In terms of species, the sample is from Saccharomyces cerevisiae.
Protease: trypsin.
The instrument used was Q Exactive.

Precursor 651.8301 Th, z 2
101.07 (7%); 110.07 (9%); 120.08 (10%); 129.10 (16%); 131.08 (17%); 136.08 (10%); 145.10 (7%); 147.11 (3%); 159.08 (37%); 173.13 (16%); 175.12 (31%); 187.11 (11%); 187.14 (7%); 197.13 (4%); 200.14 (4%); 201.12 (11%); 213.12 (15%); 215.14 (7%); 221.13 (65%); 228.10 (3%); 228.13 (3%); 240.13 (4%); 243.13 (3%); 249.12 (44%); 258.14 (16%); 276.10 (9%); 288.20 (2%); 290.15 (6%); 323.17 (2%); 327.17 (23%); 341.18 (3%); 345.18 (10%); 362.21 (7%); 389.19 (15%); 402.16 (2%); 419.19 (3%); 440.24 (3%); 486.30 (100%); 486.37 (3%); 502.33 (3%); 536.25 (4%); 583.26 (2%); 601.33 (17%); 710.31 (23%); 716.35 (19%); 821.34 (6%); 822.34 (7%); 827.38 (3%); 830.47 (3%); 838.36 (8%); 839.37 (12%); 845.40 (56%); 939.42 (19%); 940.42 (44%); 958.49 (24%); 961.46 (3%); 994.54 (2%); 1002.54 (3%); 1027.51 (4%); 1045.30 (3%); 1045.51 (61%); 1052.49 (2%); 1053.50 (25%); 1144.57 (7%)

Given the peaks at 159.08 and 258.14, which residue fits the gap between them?
Gap of 99.06 observed, consistent with residue mass 99.07 for valine (V).

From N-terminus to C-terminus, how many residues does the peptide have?
The peptide has 12 residues.

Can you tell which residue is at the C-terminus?
Residue: arginine (R).

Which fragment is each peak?
175.12 y1, 288.20 y2, 486.30 y4, 601.33 y5, 716.35 y6, 845.40 y7, 958.49 y8, 1045.51 y9, 159.08 b2, 258.14 b3, 345.18 b4, 827.38 y7-H2O, 1027.51 y9-H2O, 240.13 b3-H2O, 327.17 b4-H2O, 131.08 a2, 173.13 internal-SI-CO, 187.11 internal-VS, 187.14 internal-TI-CO, 197.13 internal-TI-H2O, 201.12 internal-SI, 215.14 internal-TI, 243.13 internal-IE

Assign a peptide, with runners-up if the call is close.
1. SAVSIEDDPTIR - 99%

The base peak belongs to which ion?
At m/z 486.30 the ion is y4, which denotes the last 4 residues (PTIR), charge 1+.

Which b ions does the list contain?
b2, b3 and b4.

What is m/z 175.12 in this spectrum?
The peak at m/z 175.12 is the ion y1, which here means the last residue (R), charge 1+.